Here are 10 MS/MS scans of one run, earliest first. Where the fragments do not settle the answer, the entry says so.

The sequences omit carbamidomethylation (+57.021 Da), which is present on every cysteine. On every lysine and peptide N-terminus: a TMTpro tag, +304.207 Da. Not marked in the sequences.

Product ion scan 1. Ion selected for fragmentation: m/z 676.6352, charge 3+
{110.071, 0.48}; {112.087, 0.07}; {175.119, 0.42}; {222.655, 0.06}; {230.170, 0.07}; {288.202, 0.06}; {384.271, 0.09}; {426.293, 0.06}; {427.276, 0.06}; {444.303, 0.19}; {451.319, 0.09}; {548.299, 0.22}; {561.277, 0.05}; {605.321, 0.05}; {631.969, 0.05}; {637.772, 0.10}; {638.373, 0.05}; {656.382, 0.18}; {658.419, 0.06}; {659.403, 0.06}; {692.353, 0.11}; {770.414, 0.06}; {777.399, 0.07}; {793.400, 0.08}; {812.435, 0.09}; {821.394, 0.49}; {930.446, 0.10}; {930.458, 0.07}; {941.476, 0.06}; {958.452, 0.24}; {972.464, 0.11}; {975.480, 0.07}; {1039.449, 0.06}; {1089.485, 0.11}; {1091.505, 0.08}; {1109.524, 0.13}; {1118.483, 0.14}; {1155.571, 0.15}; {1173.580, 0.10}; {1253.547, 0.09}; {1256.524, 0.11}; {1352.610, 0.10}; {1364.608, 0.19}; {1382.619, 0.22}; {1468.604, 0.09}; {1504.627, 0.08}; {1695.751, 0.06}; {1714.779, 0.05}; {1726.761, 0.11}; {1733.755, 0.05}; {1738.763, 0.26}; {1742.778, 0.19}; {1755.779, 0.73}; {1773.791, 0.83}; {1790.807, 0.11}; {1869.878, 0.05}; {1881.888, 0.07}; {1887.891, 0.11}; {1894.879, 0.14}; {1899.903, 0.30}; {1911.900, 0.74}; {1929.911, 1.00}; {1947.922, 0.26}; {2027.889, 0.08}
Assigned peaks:
110.071  immonium H
112.087  immonium R-NH3
175.119  y1
222.655  y3 2+
426.293  y3-H2O
427.276  y3-NH3
444.303  y3
548.299  b3
605.321  b4
637.772  b10-H3PO4 2+
638.373  y5-H2O
656.382  y5
692.353  b5
793.400  a6
812.435  y7-H3PO4
821.394  b6
930.458  a7
958.452  b7
972.464  y8-H3PO4
1109.524  y9-H3PO4
1118.483  b8
1382.619  y12-H3PO4
2027.889  parent
Best match: AGDGSEHCSS(ph)PDLRR
Confidence in the match: probable, 95%
Modified residues: phosphorylation on S10
Calculated monoisotopic mass: 2026.8853 Da
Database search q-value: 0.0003

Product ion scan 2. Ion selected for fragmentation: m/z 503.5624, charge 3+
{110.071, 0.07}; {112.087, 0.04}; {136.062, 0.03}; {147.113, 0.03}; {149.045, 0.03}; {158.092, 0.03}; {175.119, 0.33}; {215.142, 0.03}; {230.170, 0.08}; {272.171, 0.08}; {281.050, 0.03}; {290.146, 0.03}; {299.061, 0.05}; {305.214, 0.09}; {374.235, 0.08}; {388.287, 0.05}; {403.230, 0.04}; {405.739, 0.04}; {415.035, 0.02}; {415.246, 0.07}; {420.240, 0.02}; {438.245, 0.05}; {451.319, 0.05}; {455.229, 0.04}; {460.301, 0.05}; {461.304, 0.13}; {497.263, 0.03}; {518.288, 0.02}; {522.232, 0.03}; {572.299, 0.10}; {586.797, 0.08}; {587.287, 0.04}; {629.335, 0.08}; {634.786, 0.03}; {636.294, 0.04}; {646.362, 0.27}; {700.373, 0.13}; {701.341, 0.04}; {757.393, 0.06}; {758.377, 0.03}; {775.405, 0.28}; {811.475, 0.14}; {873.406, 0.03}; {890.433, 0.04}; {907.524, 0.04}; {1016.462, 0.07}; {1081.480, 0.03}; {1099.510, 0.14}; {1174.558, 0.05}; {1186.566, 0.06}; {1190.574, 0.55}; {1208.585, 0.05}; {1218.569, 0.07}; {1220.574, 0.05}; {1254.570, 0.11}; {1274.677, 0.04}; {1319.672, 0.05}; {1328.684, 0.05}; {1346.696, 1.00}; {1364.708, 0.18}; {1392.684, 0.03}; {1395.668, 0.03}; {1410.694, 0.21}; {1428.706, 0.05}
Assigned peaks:
112.087  immonium R-NH3
158.092  y1-NH3
175.119  y1
290.146  y2
305.214  whole tag
403.230  y3
629.335  y5-NH3
636.294  b3-H3PO4
646.362  y5
757.393  y6-H2O
758.377  y6-NH3
775.405  y6
873.406  y7-NH3
890.433  y7
Best match: S(ph)M(ox)DESRLDR
Confidence in the match: confident, 99%
Modified residues: phosphorylation on S1 and oxidation on M2
Calculated monoisotopic mass: 1507.6663 Da
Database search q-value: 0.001

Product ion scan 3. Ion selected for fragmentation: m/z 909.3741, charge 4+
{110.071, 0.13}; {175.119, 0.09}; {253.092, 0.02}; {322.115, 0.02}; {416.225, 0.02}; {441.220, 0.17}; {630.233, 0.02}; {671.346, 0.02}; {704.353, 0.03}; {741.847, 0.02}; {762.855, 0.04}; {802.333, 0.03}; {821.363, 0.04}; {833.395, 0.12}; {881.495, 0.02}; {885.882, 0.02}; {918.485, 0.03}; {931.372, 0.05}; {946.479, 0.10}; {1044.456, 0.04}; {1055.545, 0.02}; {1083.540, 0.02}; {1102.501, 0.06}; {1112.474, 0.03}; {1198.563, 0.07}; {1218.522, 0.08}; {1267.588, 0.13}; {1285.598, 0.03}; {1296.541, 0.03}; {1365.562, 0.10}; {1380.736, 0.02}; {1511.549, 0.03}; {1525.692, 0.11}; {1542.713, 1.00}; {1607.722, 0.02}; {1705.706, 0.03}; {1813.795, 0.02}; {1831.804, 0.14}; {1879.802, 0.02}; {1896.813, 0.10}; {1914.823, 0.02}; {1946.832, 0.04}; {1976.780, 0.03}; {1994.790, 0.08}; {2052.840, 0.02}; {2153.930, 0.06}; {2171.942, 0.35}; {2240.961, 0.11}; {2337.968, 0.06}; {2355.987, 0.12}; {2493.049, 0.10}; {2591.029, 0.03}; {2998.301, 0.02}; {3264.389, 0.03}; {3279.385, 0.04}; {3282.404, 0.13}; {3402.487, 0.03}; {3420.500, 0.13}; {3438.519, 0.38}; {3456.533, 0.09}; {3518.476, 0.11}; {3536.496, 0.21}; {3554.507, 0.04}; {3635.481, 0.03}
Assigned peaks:
110.071  immonium H
175.119  y1
253.092  internal HD
441.220  y3
630.233  internal PQDSSD
704.353  b5-H3PO4
762.855  y13-H2O 2+
802.333  b5
821.363  y6
833.395  b6-H3PO4
931.372  b6
946.479  b7-H3PO4
1044.456  b7
1083.540  b8-H3PO4
1198.563  b9-H3PO4
1218.522  y10
1296.541  b9
1365.562  b10-H3PO4
1525.692  y13-NH3
1542.713  y13
1705.706  b13-H3PO4
1813.795  y16-H2O
1831.804  y16
1946.832  y17
1994.790  b16-H3PO4
2153.930  y19-H2O
2171.942  y19
2240.961  y20-H3PO4
2355.987  y21-H3PO4
2493.049  y22-H3PO4
2591.029  y22
Best match: GGS(ph)SEELHDS(ph)PQDSSDPARPGNEHQDHER
Confidence in the match: possible, 55%
Also possible: GGSS(ph)EELHDS(ph)PQDSSDPARPGNEHQDHER (possible, 40%)
The fragments leave the site open.

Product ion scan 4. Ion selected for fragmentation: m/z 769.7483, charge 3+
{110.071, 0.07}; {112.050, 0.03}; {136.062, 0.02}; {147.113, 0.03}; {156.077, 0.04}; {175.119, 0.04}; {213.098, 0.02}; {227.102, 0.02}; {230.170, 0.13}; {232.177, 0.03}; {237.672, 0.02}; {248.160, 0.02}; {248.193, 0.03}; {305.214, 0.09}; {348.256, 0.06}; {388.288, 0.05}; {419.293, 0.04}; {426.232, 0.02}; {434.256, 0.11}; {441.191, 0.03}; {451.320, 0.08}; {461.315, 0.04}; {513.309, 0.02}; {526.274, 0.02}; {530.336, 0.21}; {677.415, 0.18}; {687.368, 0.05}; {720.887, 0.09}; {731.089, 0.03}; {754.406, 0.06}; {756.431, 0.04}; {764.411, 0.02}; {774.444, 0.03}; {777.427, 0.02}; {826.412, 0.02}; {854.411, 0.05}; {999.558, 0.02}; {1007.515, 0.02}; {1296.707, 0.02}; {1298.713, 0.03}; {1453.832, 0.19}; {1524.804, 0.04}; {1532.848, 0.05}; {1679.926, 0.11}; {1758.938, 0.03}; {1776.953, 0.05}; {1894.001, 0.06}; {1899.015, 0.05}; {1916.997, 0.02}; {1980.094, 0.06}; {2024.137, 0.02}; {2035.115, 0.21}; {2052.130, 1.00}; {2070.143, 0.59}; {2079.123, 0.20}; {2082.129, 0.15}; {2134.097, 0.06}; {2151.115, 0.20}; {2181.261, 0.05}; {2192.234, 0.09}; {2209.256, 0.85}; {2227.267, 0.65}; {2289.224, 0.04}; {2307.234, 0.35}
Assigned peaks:
305.214  whole tag
451.320  y1
461.315  b1
530.336  b2-H3PO4
677.415  y3
756.431  b4-H3PO4
826.412  a4
854.411  b4
1453.832  y7
1532.848  b8-H3PO4
1679.926  y9
1758.938  b10-H3PO4
2307.234  parent
Best match: RS(ph)PEPCSKPEK
Confidence in the match: probable, 90%
Modified residues: phosphorylation on S2
Calculated monoisotopic mass: 2306.2276 Da
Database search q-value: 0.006

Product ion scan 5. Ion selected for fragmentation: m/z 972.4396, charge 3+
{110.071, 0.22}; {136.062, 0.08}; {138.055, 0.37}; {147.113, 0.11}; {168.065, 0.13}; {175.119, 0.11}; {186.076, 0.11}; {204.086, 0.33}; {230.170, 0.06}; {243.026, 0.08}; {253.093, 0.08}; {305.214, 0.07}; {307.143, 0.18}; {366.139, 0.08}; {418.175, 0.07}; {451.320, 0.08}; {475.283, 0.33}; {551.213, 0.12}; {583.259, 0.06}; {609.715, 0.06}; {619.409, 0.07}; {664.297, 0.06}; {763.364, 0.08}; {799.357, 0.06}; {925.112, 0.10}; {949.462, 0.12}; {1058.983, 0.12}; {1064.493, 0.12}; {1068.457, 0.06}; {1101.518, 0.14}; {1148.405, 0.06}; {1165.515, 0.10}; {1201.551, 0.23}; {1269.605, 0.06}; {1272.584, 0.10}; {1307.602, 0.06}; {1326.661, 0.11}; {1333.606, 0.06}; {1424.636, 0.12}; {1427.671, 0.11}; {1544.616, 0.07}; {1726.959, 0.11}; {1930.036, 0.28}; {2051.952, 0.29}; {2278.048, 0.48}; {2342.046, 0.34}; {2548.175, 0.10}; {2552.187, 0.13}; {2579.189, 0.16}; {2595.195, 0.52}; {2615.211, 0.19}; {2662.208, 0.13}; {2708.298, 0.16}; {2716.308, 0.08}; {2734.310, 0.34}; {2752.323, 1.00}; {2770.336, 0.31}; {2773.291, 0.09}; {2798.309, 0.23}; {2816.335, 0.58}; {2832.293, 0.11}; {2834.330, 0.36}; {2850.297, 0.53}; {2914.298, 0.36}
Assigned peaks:
175.119  y1
305.214  whole tag
475.283  b2-H3PO4
583.259  y11 2+
799.357  b4
1058.983  y20 2+
1068.457  y10
1101.518  y11-CH4SO
1165.515  y11
1269.605  y13-CH4SO
1326.661  b9-H3PO4
1333.606  y13
1424.636  b9
1427.671  y15-CH4SO
Best match: TS(ph)PEPQREDASPAPGTTAEEAM(ox)SR
Confidence in the match: likely, 80%
Also possible: T(ph)SPEPQREDASPAPGTTAEEAM(ox)SR (unlikely, 5%)
The fragments leave the site open.

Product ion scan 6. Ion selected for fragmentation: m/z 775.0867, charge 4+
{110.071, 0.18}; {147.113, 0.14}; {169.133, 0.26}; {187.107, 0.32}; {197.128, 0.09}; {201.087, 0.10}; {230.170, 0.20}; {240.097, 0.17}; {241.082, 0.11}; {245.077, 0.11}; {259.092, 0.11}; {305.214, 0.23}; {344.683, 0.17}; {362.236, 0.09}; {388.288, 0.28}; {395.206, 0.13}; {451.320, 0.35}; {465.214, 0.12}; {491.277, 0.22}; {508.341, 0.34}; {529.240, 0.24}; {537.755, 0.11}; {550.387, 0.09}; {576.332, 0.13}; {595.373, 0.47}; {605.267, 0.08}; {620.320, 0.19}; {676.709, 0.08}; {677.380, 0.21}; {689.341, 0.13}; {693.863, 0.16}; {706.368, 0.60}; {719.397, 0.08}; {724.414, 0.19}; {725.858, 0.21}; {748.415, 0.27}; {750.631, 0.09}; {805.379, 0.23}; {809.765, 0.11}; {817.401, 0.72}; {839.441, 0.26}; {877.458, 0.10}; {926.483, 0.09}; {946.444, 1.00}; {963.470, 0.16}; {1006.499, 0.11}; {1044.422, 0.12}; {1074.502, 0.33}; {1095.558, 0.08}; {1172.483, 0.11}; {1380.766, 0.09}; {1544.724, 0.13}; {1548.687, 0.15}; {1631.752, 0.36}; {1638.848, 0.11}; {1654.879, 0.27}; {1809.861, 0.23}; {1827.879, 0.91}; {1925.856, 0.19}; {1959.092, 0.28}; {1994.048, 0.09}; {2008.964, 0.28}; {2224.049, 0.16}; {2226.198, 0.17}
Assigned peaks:
110.071  immonium H
169.133  internal PV-CO
187.107  internal VS
197.128  internal PV
241.082  internal EE-H2O
245.077  internal DE
259.092  internal EE
305.214  whole tag
362.236  b1
451.320  y1
491.277  b2
508.341  y2
595.373  y3
620.320  b3
689.341  b4-H3PO4
724.414  y4
817.401  b5-H3PO4
839.441  y5
946.444  b6-H3PO4
1044.422  b6
1074.502  b7-H3PO4
1095.558  y7
1172.483  b7
1544.724  y11-H3PO4
1631.752  y12-H3PO4
1827.879  y14-H3PO4
1925.856  y14
Best match: GEES(ph)QEQPVSDS(ph)HQQQDESGK
Confidence in the match: likely, 80%
Also possible: GEES(ph)QEQPVS(ph)DSHQQQDESGK (unlikely, 20%)
The fragments leave the site open.

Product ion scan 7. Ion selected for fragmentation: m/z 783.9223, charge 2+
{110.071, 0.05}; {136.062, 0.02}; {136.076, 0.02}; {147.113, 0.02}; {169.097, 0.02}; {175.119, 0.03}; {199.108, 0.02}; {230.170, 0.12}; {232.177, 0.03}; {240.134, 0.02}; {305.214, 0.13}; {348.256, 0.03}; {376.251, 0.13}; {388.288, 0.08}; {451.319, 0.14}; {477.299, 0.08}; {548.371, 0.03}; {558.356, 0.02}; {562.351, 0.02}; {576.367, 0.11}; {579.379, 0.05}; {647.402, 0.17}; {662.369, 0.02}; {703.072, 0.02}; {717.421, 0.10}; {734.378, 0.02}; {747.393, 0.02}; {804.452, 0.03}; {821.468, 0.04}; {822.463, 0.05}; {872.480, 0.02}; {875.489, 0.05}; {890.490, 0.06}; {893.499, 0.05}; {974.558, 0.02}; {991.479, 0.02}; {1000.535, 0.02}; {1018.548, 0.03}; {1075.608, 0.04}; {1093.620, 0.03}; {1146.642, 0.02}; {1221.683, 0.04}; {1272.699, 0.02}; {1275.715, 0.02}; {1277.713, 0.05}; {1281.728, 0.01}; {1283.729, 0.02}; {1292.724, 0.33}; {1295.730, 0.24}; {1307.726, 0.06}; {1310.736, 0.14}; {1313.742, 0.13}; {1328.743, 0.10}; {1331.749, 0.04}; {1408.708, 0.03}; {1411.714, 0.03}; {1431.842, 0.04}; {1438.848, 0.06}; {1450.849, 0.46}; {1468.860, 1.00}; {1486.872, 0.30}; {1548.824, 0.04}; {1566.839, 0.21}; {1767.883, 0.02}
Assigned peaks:
305.214  whole tag
348.256  a1
376.251  b1
451.319  y1
477.299  b2
548.371  a3
558.356  b3-H2O
562.351  y2-NH3
576.367  b3
579.379  y2
647.402  b4
821.468  b6
822.463  y5-H3PO4
890.490  b7-H3PO4
893.499  y6-H3PO4
991.479  y6
1018.548  b8-H3PO4
1093.620  y8-H3PO4
1566.839  parent
Best match: ATVASSS(ph)QK
Confidence in the match: probable, 90%
Modified residues: phosphorylation on S7
Calculated monoisotopic mass: 1565.8311 Da

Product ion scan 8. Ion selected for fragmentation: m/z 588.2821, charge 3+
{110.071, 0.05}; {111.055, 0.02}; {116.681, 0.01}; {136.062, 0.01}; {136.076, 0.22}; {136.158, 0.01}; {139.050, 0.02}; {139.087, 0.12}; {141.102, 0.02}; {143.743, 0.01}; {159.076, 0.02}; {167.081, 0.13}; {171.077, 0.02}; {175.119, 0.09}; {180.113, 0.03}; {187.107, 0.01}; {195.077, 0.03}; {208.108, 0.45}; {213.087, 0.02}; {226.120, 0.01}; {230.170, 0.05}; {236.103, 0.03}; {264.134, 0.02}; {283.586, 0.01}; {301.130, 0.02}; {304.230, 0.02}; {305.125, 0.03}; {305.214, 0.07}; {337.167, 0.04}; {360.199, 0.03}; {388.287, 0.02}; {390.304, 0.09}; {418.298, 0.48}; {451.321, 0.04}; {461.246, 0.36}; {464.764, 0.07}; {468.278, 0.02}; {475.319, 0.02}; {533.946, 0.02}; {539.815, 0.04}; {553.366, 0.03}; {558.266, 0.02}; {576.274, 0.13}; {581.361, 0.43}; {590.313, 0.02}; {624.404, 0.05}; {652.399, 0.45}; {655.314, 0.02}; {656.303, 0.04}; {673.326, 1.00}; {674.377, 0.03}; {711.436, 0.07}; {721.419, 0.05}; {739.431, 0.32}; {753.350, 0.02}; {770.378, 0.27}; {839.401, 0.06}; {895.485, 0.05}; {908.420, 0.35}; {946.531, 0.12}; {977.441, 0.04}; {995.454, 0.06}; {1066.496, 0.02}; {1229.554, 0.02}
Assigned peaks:
136.076  immonium Y
159.076  internal AS
175.119  y1
213.087  internal PD
305.214  whole tag
337.167  y6 2+
360.199  y3
390.304  a1
418.298  b1
461.246  y4
553.366  a2
558.266  y5-H2O
576.274  y5
581.361  b2
624.404  a3
652.399  b3
655.314  y6-H2O
656.303  y6-NH3
673.326  y6
711.436  a4
721.419  b4-H2O
739.431  b4
753.350  y7-NH3
770.378  y7
839.401  y8-H3PO4
895.485  b6-H3PO4
Best match: IYASSS(ph)PPDTGQR
Confidence in the match: probable, 95%
Modified residues: phosphorylation on S6
Calculated monoisotopic mass: 1761.8259 Da

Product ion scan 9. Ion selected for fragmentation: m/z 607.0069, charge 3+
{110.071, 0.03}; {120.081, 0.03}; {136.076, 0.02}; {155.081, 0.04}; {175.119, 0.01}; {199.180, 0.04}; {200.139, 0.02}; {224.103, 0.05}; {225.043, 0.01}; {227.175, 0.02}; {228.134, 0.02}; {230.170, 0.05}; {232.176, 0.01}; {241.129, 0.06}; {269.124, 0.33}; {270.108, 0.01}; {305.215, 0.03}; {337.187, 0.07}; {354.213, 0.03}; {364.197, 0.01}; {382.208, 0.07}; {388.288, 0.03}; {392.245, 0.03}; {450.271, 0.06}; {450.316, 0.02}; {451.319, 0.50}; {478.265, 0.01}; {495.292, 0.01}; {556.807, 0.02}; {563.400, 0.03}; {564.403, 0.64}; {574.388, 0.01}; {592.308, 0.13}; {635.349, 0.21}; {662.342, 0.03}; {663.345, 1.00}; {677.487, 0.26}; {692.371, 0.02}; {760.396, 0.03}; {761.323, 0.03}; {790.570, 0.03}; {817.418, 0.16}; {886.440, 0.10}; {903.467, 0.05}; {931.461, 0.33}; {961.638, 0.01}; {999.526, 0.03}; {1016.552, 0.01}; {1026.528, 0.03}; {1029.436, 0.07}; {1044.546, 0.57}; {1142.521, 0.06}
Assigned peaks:
155.081  internal PG
199.180  internal LL-CO
200.139  internal NL-CO
227.175  internal LL
228.134  internal NL
269.124  internal PGN
305.215  whole tag
382.208  internal PGNL
392.245  b1
451.319  y1
495.292  a2
564.403  y2
592.308  b3-H3PO4
663.345  b4-H3PO4
677.487  y3
760.396  b5-H3PO4
761.323  b4
790.570  y4
817.418  b6-H3PO4
931.461  b7-H3PO4
961.638  y6
1029.436  b7
1044.546  b8-H3PO4
1142.521  b8
Best match: SMS(ph)APGNLLLK
Confidence in the match: confident, 98%
Modified residues: phosphorylation on S3
Calculated monoisotopic mass: 1817.9972 Da
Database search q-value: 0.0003

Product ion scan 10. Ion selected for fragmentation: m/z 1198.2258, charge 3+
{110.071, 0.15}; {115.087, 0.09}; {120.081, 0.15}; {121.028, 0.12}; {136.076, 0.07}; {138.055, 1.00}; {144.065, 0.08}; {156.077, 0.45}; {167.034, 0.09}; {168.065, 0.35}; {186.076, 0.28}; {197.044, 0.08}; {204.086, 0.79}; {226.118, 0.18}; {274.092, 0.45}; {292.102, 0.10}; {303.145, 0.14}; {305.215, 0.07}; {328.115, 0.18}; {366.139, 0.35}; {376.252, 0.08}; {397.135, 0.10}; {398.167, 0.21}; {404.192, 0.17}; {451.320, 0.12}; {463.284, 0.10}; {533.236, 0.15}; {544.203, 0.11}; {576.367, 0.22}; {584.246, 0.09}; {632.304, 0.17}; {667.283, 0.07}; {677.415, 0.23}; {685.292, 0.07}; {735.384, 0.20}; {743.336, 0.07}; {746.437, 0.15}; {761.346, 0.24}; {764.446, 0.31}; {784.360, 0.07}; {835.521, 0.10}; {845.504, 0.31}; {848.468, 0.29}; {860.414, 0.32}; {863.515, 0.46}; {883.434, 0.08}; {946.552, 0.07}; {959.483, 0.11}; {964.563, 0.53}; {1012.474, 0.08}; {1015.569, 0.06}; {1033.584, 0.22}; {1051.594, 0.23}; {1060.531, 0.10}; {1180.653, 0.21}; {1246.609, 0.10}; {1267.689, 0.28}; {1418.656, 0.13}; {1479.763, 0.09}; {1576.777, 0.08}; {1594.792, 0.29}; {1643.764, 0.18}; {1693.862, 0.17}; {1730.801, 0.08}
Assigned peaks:
110.071  immonium H
120.081  immonium F
156.077  y1
226.118  internal PQ
303.145  y2
305.215  whole tag
328.115  internal PDD
376.252  b1
398.167  internal PQGD
404.192  y3
463.284  b2
533.236  y4
576.367  b3
584.246  internal PQGDW
632.304  y5
677.415  b4
685.292  internal PQGDWT
743.336  y6-H2O
746.437  b5-H2O
761.346  y6
764.446  b5
835.521  a6
845.504  b6-H2O
860.414  y7
863.515  b6
946.552  b7-H2O
959.483  y8
964.563  b7
1033.584  b8-H2O
1051.594  b8
1060.531  y9
1180.653  b9-H2O
1246.609  y10
1267.689  b10-H3PO4
1418.656  y12
1479.763  b12-H3PO4
1594.792  b13-H3PO4
1643.764  y14
1693.862  b14-H3PO4
1730.801  y15
Best match: ASITSVTSFS(ph)PDDVASPQGDWTVVEVETFH
Confidence in the match: confident, 98%
Modified residues: phosphorylation on S10
Calculated monoisotopic mass: 3591.6619 Da
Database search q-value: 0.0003

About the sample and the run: Sample organism: Rattus norvegicus. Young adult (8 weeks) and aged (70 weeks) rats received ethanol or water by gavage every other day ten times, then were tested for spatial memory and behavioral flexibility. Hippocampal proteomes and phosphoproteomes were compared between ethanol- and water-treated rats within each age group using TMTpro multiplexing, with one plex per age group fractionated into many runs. The sample: material: hippocampus; time: young adult (8 weeks old at start); extract: phosphopeptide enrichment; tmt mix: ethanol gavage and water gavage rats; fraction: 3. enzyme=trypsin. MS instrument: Q Exactive HF.